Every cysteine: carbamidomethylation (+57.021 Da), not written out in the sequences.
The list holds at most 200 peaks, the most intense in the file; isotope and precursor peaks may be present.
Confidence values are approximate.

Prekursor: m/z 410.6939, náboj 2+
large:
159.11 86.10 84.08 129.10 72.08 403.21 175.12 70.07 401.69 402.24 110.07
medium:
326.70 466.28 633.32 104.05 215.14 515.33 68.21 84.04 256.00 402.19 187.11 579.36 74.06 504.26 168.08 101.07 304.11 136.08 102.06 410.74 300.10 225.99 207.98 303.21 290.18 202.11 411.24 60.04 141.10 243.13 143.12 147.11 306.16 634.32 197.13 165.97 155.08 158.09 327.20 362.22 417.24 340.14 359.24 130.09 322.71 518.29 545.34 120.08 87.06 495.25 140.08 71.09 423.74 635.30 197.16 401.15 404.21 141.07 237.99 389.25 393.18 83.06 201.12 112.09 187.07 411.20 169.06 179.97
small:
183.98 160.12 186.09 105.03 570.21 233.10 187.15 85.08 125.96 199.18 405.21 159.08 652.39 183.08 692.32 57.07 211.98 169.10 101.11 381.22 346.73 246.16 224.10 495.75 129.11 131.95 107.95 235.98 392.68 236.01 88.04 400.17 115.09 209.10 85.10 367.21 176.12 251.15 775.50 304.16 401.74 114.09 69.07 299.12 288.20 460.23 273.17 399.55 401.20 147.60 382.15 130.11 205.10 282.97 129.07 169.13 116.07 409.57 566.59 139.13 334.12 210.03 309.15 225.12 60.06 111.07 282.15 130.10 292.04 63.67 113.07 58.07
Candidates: {"QGMTPMR": "confident, 99%"}
Formula: C32H57N11O10S2 | Monoisotopic mass: 819.3731 Da | Matched intensity: 25% | Neutral mass: 819.373 Da | Residues the ladder does not order: none
Explained peaks: 175.12 -> y1 | 306.16 -> y2 | 403.21 -> y3 | 504.26 -> y4 | 635.30 -> y5 | 692.32 -> y6 | 186.09 -> b2 | 309.15 -> y5-H2O^2+ | 168.08 -> b2-H2O | 169.06 -> b2-NH3 | 299.12 -> b3-H2O | 300.10 -> b3-NH3 | 400.17 -> b4-H2O | 401.15 -> b4-NH3 | 101.07 -> a1 | 158.09 -> a2 | 401.69 -> p-H2O^2+ | 70.07 -> Imm-P | 74.06 -> Imm-T | 84.04 -> Imm-Q-NH3 | 104.05 -> Imm-M | 112.09 -> Imm-R-NH3 | 129.11 -> Imm-R | 176.12 -> y1 iso1 | 402.19 -> p-H2O^2+ iso1 | 404.21 -> y3 iso1

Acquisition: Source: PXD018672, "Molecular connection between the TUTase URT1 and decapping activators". Material from Arabidopsis thaliana was analysed. Enzyme used for proteolysis: trypsin.